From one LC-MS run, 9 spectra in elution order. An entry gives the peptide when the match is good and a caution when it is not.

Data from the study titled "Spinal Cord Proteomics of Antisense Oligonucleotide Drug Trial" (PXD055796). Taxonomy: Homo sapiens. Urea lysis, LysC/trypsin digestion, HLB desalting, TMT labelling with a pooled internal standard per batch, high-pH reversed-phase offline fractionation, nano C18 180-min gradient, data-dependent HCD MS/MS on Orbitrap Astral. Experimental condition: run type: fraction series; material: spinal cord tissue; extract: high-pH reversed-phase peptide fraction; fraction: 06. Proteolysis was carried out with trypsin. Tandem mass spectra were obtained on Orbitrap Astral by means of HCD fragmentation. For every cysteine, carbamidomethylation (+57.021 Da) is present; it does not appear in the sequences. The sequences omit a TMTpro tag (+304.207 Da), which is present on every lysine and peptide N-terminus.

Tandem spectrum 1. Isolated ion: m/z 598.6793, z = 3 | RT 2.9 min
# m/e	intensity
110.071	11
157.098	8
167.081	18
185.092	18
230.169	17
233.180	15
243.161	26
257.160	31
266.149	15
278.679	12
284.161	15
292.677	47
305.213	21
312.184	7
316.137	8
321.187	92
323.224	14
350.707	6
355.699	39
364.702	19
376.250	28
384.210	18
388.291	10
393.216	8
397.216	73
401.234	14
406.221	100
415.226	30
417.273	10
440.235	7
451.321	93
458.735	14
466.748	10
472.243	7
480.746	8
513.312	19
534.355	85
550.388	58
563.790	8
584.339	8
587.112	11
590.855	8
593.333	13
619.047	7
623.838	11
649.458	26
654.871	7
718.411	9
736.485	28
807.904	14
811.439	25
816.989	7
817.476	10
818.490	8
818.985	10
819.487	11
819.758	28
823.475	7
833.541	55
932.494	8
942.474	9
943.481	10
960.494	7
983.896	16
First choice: AHAGSTMPSVVK picked at isotope +1
ID confidence: 99%
Chemical formula: C66[13C]14H135N17[15N]4O22S | Measured neutral mass: 1793.016 Da (M+1 peak)
Peak identities: immonium H = 110.071, int PS-CO = 157.098, int PS-H2O = 167.081, int PS = 185.092, b2^2+ = 257.160, int PSV-H2O = 266.149, int PSV = 284.161, b3^2+ = 292.677, tag ion = 305.213, b4-H2O^2+ = 312.184, b4^2+ = 321.187, b5-H2O^2+ = 355.699, b5^2+ = 364.702, b1 = 376.250, b6-H2O^2+ = 406.221, b6^2+ = 415.226, y5^2+ = 417.273, y1 = 451.321, b7^2+ = 480.746, b2 = 513.312, y2 = 550.388, b9-H2O^2+ = 563.790, b3 = 584.339, y3 = 649.458, y4 = 736.485, b6-H2O = 811.439, y5 = 833.541, a7 = 932.494, b7-H2O = 942.474, b7-H2O isotope = 943.481, b7 = 960.494

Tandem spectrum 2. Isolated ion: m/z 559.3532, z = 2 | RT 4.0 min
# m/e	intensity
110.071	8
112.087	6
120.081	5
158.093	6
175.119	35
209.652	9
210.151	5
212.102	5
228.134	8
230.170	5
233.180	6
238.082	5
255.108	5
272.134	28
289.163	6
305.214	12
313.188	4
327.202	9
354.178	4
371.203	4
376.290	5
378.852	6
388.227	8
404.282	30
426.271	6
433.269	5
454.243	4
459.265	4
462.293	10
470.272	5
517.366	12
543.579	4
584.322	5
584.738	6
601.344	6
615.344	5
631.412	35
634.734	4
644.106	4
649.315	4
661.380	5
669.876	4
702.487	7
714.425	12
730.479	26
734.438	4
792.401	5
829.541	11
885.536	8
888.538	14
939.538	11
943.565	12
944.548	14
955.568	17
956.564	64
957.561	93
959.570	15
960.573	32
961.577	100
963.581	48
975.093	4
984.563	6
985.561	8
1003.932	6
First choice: VINVVNR
ID confidence: 99%
Chemical formula: C43[13C]7H89N13[15N]2O13 | Measured neutral mass: 1116.692 Da
Peak identities: immonium R-NH3 = 112.087, y1-NH3 = 158.093, y1 = 175.119, y2-NH3 = 272.134, y2 = 289.163, tag ion = 305.214, int NVV = 313.188, int INV = 327.202, y3-NH3 = 371.203, a1 = 376.290, y3 = 388.227, b1 = 404.282, int INVV = 426.271, y4-NH3 = 470.272, b2 = 517.366, y5-NH3 = 584.322, y5 = 601.344, b3 = 631.412, a4 = 702.487, y6 = 714.425, b4 = 730.479, b5 = 829.541

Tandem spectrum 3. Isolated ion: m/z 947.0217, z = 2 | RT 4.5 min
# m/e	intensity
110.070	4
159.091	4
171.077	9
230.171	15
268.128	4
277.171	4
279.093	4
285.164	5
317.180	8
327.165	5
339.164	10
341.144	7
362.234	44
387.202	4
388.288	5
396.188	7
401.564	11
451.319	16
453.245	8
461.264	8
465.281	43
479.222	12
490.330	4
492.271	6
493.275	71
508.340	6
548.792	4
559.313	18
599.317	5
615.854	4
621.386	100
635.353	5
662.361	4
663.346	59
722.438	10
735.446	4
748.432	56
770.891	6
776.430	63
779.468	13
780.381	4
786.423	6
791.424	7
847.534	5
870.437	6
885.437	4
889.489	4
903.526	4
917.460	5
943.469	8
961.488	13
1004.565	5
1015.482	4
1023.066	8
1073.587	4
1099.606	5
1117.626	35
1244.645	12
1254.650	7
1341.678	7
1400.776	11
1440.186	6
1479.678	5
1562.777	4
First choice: GMP(ox)GLP(ox)GPAGTP(ox)GK
ID confidence: 75%
Measured neutral mass: 1892.029 Da
Peak identities: int P(ox)G = 171.077, int P(ox)GP = 268.128, int PAGT = 327.165, int P(ox)GPA = 339.164, b1 = 362.234, int P(ox)GPAG = 396.188, y1 = 451.319, a2 = 465.281, y2-H2O = 490.330, b2 = 493.275, y2 = 508.340, y9^2+ = 559.313, y10^2+ = 615.854, y3 = 621.386, y11-H2O^2+ = 635.353, b4 = 663.346, y4 = 722.438, a5 = 748.432, b5 = 776.430, y5 = 779.468, b6 = 889.489, y8 = 1004.565, y9-H2O = 1099.606, y9 = 1117.626, b11-H2O = 1254.650, y12 = 1400.776

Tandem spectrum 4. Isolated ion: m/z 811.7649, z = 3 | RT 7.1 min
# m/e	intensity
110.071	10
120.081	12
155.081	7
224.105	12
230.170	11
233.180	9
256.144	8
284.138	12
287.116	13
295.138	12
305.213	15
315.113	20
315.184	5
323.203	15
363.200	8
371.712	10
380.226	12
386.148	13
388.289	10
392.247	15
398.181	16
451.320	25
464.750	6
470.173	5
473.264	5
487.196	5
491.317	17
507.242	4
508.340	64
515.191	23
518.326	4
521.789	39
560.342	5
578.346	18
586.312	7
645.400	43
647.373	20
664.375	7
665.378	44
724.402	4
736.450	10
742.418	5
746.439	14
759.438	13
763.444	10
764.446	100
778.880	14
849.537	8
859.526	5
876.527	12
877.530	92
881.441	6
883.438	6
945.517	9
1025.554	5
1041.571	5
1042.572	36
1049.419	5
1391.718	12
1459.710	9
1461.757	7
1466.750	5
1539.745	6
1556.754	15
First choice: SVSSVLPGCAEPWNHGK
ID confidence: 99%
Chemical formula: C95[13C]14H171N25[15N]4O31S | Measured neutral mass: 2432.273 Da
Peak identities: immonium H = 110.071, int PG = 155.081, int PW-CO = 256.144, int PW = 284.138, tag ion = 305.213, int PGC = 315.113, y3^2+ = 323.203, y4-NH3^2+ = 371.712, y4^2+ = 380.226, int PGCA = 386.148, b1 = 392.247, int PWN = 398.181, y1 = 451.320, y5-NH3^2+ = 464.750, y5^2+ = 473.264, b2 = 491.317, y2 = 508.340, int PGCAE = 515.191, y6^2+ = 521.789, b3-H2O = 560.342, b3 = 578.346, y7^2+ = 586.312, y3 = 645.400, b4-H2O = 647.373, b4 = 665.378, a5 = 736.450, y4-NH3 = 742.418, b5-H2O = 746.439, y4 = 759.438, b5 = 764.446, y11^2+ = 778.880, a6 = 849.537, b6-H2O = 859.526, b6 = 877.530, y5 = 945.517, y6-NH3 = 1025.554, y6 = 1042.572, b11 = 1391.718, y10 = 1459.710, y11-NH3 = 1539.745, y11 = 1556.754

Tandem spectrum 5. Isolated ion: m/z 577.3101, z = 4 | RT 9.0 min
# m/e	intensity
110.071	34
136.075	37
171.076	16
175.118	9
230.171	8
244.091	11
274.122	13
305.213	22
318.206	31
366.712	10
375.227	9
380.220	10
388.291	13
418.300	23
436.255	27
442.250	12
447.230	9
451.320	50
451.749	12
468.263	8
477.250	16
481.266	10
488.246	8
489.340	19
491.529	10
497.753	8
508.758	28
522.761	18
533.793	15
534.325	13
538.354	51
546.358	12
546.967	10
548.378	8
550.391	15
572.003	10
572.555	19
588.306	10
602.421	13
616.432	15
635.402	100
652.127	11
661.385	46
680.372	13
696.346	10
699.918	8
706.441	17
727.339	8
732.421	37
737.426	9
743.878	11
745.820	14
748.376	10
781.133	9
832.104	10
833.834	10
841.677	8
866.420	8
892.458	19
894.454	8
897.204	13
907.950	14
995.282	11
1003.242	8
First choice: LAGDACTCLYAVAPSK picked at isotope +1
ID confidence: 99%
Chemical formula: C88[13C]14H167N21[15N]4O30S2 | Measured neutral mass: 2305.211 Da (M+1 peak)
Peak identities: immonium Y = 136.075, int AGD = 244.091, int CL = 274.122, tag ion = 305.213, y3^2+ = 318.206, b1 = 418.300, y1 = 451.320, b2 = 489.340, y2 = 538.354, b3 = 546.358, prec-H2O^4+ = 572.555, y3 = 635.402, b4 = 661.385, y4 = 706.441, b5 = 732.421, b6 = 892.458

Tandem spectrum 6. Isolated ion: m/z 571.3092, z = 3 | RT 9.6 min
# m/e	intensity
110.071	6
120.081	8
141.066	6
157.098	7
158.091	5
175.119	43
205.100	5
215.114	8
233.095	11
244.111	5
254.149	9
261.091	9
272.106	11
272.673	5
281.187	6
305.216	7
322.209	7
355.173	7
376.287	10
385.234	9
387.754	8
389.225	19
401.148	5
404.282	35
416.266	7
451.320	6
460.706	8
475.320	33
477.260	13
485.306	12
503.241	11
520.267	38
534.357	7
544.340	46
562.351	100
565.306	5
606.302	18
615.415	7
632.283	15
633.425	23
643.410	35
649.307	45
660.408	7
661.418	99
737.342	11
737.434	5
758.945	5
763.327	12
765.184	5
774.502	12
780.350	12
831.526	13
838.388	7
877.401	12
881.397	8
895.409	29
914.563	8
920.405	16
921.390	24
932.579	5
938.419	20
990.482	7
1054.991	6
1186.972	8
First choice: VASVLGTMEMGR(cit)R
ID confidence: 90%
Chemical formula: C65[13C]7H127N19[15N]2O22S2 | Measured neutral mass: 1710.906 Da
Peak identities: y1-NH3 = 158.091, y1 = 175.119, int TM-CO = 205.100, int GR(cit) = 215.114, int TM = 233.095, int ME = 261.091, tag ion = 305.216, a1 = 376.287, y3 = 389.225, b1 = 404.282, y8-H2O^2+ = 460.706, b2 = 475.320, y4-NH3 = 503.241, y4 = 520.267, a3 = 534.357, b3-H2O = 544.340, b3 = 562.351, prec-H2O^3+ = 565.306, y5-NH3 = 632.283, a4 = 633.425, b4-H2O = 643.410, y5 = 649.307, b4 = 661.418, y6-NH3 = 763.327, b5 = 774.502, y6 = 780.350, b6 = 831.526, y7 = 881.397, b7-H2O = 914.563, y8-H2O = 920.405, y8-NH3 = 921.390, b7 = 932.579, y8 = 938.419

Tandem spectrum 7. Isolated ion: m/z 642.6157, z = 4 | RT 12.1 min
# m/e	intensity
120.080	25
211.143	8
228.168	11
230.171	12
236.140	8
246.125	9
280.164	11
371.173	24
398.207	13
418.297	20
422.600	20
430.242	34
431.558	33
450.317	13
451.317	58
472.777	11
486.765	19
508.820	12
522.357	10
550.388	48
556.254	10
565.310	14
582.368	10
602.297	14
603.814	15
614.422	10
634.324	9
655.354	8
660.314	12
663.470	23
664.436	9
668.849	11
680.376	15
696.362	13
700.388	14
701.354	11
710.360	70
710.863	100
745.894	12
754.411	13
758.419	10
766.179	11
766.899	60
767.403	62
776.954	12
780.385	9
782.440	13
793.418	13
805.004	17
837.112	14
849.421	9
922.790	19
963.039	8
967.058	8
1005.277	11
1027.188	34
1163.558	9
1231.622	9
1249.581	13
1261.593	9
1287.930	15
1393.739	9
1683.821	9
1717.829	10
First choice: IDREELCAQIPLCLVK picked at isotope +2
ID confidence: 90%
Chemical formula: C100[13C]14H195N25[15N]4O32S2 | Measured neutral mass: 2566.434 Da (M+2 peak)
Peak identities: int PLC = 371.173, b1 = 418.297, y1 = 451.317, y2 = 550.388, b7-NH3^2+ = 602.297, y3 = 663.470, b9-H2O^2+ = 701.354, b9^2+ = 710.360, b9^2+ isotope = 710.863, b10^2+ = 766.899, b10^2+ isotope = 767.403

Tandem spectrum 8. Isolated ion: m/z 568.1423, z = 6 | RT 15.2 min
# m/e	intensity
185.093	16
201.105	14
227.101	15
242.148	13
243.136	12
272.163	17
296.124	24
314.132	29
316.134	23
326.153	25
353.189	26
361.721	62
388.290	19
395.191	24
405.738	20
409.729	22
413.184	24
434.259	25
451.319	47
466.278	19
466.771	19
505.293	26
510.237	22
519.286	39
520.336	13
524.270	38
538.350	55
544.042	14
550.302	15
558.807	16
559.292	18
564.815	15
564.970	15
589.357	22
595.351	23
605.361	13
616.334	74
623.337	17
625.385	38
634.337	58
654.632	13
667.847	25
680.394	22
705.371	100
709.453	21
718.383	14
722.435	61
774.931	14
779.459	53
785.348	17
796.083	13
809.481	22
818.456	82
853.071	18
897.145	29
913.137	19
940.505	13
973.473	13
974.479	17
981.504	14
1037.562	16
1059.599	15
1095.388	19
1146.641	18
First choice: EAEALLQSMGLTPESPIVPPPMSPSSK picked at isotope +2
ID confidence: 99%
Chemical formula: C138[13C]14H251N31[15N]4O47S2 | Measured neutral mass: 3402.810 Da (M+2 peak)
Peak identities: int SP = 185.093, int PE = 227.101, int LQ = 242.148, int PES-H2O = 296.124, int PES = 314.132, int PMS = 316.134, int PPM = 326.153, y4^2+ = 361.721, int PPMS = 413.184, b1 = 434.259, y1 = 451.319, b2 = 505.293, int PPPMS = 510.237, y7^2+ = 519.286, y2-H2O = 520.336, int PESPI = 524.270, y2 = 538.350, y8-H2O^2+ = 558.807, y8-NH3^2+ = 559.292, prec-H2O^6+ = 564.815, prec-NH3^6+ = 564.970, y9^2+ = 616.334, int PESPIV = 623.337, y3 = 625.385, b3 = 634.337, b4 = 705.371, y4 = 722.435, b5 = 818.456, y6 = 940.505, y7 = 1037.562, b7 = 1059.599, b8 = 1146.641

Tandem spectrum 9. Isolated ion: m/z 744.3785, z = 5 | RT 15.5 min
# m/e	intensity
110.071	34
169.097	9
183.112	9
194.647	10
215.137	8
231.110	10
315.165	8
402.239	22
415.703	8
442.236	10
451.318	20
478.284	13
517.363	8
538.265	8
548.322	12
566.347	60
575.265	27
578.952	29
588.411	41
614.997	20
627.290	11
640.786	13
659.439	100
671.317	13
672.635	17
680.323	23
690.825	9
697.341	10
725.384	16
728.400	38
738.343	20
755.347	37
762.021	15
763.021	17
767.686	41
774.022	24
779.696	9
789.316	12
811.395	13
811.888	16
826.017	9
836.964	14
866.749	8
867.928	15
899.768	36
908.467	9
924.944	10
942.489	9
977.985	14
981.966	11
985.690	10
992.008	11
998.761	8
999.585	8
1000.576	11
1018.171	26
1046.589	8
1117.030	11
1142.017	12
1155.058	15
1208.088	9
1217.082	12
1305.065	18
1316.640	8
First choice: EMDQHFGMVELLNNTANSLLSVCEIDK picked at isotope +2
ID confidence: 90%
Chemical formula: C147[13C]14H261N37[15N]4O52S3 | Measured neutral mass: 3716.856 Da (M+2 peak)
Peak identities: immonium H = 110.071, int NSL = 315.165, y1 = 451.318, y2 = 566.347, b7^2+ = 575.265, b8^2+ = 640.786, b3 = 680.323, b11^2+ = 811.395, b12^2+ = 867.928, b13^2+ = 924.944, b14^2+ = 981.966, b21-NH3^2+ = 1316.640